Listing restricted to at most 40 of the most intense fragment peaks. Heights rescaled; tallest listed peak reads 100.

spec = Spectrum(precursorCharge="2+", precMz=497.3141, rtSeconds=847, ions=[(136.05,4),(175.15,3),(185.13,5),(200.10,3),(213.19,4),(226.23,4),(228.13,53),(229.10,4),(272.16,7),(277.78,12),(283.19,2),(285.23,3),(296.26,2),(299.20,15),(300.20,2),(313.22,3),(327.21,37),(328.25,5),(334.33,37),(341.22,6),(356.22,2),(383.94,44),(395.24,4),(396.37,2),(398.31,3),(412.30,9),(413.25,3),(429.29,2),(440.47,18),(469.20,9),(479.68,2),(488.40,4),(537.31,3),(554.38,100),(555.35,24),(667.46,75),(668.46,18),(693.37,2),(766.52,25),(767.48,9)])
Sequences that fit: {"GGIVLGPKPR": 0.99}
Elemental formula: C45H80N14O11
Intensity explained: 89%
Bonds covered: 6 of 9
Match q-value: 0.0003
Protein: Large ribosomal subunit protein uL4 (rplD, B8I7Y0)
Order not fixed by the main ion series: G6-K8
Annotated peaks:
175.15 y1 +R
272.16 y2 +P
554.38 y5 +GPK
277.78 y5²⁺
667.46 y6 +L
334.33 y6²⁺
766.52 y7 +V
383.94 y7²⁺
440.47 y8²⁺ +I
228.13 b3 +GGI
327.21 b4 +V
537.31 y5-NH3
200.10 a3
299.20 a4
412.30 a5
469.20 y9²⁺ or a6
488.40 precursor-H2O²⁺
555.35 y5 M+1
668.46 y6 M+1
767.48 y7 M+1

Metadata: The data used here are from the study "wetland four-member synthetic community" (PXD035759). Sample conditions: organism: Ruminiclostridium cellulolyticum + Desulfovibrio vulgaris + Methanospirillum hungatei + Methanosaeta concilii; strain: H10 + Hildenborough + JF-1 + GP6; material: cells (quad-culture cell pellet); medium: modified VM medium with 10 g/L cellulose. Proteins were proteolysed with trypsin. How were the spectra acquired? On LTQ Orbitrap Elite, using HCD. Fragment tolerance: 0.5 m/z.